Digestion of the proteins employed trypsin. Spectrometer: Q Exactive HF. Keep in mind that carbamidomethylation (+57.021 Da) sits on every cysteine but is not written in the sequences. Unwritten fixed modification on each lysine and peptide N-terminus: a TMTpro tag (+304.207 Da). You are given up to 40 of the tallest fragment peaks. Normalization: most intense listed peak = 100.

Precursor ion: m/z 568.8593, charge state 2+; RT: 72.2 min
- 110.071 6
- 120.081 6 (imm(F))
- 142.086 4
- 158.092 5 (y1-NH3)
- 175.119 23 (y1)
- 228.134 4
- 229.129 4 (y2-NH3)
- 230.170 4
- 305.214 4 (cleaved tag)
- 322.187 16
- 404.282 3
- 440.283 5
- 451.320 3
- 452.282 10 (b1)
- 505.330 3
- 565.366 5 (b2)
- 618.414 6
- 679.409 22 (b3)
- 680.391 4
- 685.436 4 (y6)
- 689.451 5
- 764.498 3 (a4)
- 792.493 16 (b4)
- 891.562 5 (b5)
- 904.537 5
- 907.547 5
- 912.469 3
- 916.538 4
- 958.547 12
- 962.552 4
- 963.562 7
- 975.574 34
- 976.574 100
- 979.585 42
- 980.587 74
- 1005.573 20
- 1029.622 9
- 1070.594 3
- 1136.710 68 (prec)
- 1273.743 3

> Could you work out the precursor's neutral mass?
1135.704 Da, obtained as 2 × (m/z − 1.00728).

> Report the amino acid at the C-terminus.
Arginine, R.

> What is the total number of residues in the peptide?
Residue count: 7.

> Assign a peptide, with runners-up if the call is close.
FINLVAR, probability 0.99

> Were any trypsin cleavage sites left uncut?
No.